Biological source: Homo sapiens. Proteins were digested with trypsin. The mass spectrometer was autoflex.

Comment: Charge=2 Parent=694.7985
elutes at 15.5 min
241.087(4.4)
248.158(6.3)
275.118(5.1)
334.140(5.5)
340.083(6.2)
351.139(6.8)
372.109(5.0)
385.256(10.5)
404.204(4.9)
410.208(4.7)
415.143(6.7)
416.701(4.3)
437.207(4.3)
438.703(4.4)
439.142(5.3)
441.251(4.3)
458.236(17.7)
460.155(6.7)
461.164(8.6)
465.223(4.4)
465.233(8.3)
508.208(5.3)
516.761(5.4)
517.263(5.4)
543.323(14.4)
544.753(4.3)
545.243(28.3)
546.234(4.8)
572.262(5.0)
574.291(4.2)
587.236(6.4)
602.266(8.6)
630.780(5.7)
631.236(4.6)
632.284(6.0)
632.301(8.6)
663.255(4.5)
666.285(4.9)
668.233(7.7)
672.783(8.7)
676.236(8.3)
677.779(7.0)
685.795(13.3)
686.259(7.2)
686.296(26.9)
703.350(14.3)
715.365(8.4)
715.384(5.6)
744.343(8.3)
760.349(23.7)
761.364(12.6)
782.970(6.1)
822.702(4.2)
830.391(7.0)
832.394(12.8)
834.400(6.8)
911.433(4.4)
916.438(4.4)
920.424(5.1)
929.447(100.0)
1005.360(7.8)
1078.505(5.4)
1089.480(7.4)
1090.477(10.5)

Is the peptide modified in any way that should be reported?
Yes, it has carbamidomethylation on C5 and carbamidomethylation on C8.

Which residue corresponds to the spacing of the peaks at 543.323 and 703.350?
Here the gap is 160.027, a match for cysteine (C) with carbamidomethylation with its residue mass of 160.031.

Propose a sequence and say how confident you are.
GAGNC[Carbamidomethyl]PEC[Carbamidomethyl]GTPLR [0.99]

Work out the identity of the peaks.
y3 at 385.256, y5 at 543.323, y6 at 703.350, y7 at 832.394, y7++ at 416.701, y8 at 929.447, y8++ at 465.233, y9 at 1089.480, y9++ at 545.243, y10++ at 602.266, y11++ at 630.780, y12++ at 666.285, b5 at 460.155, b7 at 686.259, y8-H2O at 911.433, b7-H2O at 668.233, p-H2O++ at 685.795, p-NH3++ at 686.296

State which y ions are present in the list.
y3, y5, y6, y7, y8, y9, y10, y11 and y12.